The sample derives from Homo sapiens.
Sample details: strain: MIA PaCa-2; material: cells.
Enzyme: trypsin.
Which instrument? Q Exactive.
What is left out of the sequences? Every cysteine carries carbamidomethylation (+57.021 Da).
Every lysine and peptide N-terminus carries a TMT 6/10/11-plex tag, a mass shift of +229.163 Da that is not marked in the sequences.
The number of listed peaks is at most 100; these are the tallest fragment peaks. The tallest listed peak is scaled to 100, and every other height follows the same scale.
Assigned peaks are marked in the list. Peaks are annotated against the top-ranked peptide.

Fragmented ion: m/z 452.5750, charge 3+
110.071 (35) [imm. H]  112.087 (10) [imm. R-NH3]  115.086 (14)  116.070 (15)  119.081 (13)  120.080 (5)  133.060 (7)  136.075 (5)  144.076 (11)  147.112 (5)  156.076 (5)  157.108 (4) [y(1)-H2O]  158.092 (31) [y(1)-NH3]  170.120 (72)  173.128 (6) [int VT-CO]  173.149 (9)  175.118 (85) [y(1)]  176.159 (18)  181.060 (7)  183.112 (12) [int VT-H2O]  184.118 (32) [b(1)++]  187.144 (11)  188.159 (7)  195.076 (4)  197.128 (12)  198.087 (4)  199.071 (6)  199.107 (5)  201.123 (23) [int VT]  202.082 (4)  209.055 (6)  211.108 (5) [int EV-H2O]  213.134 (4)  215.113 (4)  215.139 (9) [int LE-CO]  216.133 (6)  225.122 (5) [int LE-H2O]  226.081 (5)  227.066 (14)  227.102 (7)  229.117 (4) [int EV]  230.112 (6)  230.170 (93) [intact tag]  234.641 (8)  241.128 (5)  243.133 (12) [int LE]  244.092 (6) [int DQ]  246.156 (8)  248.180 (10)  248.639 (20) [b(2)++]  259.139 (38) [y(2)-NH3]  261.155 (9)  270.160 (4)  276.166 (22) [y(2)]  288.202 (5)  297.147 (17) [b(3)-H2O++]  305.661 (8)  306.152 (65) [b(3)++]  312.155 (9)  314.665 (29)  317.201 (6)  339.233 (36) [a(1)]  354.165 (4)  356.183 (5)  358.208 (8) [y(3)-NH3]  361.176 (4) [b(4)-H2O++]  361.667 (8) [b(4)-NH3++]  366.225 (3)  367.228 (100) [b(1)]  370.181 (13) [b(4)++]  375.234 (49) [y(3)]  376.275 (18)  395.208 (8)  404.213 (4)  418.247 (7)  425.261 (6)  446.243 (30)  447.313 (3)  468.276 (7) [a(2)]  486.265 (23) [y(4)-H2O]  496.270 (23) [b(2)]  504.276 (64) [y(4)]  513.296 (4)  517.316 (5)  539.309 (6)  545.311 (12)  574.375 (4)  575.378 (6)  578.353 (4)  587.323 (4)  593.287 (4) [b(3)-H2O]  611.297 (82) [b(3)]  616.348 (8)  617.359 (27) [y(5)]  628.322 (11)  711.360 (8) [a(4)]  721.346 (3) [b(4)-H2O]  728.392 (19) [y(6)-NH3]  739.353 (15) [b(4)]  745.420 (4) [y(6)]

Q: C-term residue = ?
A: The residue is arginine (R).

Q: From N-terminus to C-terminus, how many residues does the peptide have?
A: It contains 9 residues.

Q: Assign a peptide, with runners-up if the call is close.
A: HEDQLEVTR
Probability: 0.99

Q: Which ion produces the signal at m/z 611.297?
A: The signal at m/z 611.297 corresponds to b(3), namely the first 3 residues (HED), charge 1+.